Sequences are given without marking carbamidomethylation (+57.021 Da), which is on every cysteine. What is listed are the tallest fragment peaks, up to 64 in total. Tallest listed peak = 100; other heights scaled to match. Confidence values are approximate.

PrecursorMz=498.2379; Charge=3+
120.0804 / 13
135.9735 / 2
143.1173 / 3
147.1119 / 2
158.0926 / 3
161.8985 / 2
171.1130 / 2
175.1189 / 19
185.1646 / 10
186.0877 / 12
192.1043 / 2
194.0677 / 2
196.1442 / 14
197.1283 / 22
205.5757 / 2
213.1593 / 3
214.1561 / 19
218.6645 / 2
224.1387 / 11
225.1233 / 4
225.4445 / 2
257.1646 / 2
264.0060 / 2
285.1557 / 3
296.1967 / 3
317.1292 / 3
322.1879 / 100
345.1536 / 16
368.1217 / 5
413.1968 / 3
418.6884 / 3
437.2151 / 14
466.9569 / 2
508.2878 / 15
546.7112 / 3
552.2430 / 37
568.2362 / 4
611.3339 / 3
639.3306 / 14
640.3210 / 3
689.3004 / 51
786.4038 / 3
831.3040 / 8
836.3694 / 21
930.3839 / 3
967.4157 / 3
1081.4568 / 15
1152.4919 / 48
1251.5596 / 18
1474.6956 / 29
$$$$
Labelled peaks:
F immonium 120.08
internal VA-CO 143.12
y1-NH3 158.09
internal VA 171.11
y1 175.12
internal LV-CO 185.16
internal AN 186.09
internal LV 213.16
a2 214.16
b2-H2O 224.14
b2-NH3 225.12
internal VAN 285.16
internal ANM 317.13
y2 322.19
y5++ 345.15
internal HN[Deamidated]D 368.12
y6++ 418.69
y3 437.22
b5-H2O 508.29
y4 552.24
y9-NH3++ 568.24
b6-H2O 639.33
y5 689.30
b7-H2O 786.40
y6 836.37
y7 967.42
y8 1081.46
y9 1152.49
y10 1251.56
Suggested sequence: QLVANMFHN[Deamidated]DFR
P(correct): 99%
Mods: deamidation on N9; Calculated mass: 1491.6929 Da; Explained intensity: 80%; Cleavages seen: 10 of 11; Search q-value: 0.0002; Precursor neutral mass: 1491.692 Da; Order not shown by the fragments: Q1-L2

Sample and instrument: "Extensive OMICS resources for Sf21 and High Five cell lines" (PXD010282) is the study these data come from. The study covers Spodoptera frugiperda and Trichoplusia ni. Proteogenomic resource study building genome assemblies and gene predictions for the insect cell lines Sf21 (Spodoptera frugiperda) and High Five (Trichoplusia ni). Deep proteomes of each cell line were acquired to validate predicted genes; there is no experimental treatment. Conditions of this sample: strain: High Five; material: cells; extract: tryptic peptides, high pH reversed-phase prefractionated; method: MaxQuant Andromeda peak list, HCD FTMS. The digesting enzyme was trypsin. Peaks come from MaxQuant's processed lists, in which most multiply charged fragments are given as 1+.